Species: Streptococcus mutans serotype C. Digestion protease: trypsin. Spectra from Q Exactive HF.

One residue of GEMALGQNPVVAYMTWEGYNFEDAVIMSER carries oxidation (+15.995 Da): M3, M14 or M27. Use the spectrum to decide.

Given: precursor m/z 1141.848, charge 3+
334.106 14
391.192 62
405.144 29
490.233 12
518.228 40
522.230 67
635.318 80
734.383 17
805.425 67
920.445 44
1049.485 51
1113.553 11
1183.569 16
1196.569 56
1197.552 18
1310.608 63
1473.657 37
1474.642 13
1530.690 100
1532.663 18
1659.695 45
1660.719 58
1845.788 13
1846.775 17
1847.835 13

Assigned site M3: GEM[Oxidation]ALGQNPVVAYMTWEGYNFEDAVIMSER. On the basis of b4 at 405.144, b5 at 518.228 and b12 at 1183.569, the site that fits is M3, not M14. M3 accounts for y5 at 635.318, y7 at 805.425 and y13 at 1530.690, which M27 cannot do.

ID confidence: 99%
Annotation: 334.106 b3, 391.192 y3, 405.144 b4, 490.233 a5, 518.228 b5, 522.230 y4, 635.318 y5, 734.383 y6, 805.425 y7, 920.445 y8, 1049.485 y9, 1183.569 b12, 1196.569 y10, 1310.608 y11, 1473.657 y12, 1530.690 y13, 1845.788 y15